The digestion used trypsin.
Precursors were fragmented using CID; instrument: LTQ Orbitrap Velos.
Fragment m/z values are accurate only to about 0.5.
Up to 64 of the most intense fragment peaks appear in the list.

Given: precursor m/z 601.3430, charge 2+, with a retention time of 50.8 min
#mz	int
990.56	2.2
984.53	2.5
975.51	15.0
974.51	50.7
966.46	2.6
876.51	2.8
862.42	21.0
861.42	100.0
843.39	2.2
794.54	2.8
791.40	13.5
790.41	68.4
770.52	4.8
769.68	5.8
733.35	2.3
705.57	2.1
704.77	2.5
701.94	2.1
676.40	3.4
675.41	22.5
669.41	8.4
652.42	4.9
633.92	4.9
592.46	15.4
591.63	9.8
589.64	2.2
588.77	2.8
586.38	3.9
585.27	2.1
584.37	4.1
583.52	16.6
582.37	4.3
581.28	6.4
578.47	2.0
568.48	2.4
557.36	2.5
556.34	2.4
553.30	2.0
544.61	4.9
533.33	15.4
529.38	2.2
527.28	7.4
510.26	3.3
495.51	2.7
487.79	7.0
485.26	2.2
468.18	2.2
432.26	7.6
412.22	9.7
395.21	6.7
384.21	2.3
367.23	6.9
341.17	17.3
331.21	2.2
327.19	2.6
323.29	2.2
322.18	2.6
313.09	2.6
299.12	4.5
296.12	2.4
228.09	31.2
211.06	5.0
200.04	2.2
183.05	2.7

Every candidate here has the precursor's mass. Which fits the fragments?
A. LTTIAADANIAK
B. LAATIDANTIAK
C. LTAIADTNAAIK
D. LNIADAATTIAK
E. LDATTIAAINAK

Select D (LNIADAATTIAK).

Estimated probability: 0.99
Annotated peaks:
861.42,y9
790.41,y8
974.51,y10
228.09,b2
675.41,y7
862.42,y9 M+1
341.17,b3
533.33,y5
592.46,prec-H2O 2+
975.51,y10 M+1
791.40,y8 M+1
412.22,b4
669.41,b7
432.26,y4
527.28,b5
487.79,y10 2+
395.21,b4-NH3
581.28,b6-NH3
211.06,b2-NH3
586.38,y6-H2O
676.40,y7 M+1
510.26,b5-NH3
966.46,b10-H2O
984.53,b10
384.21,a4
331.21,y3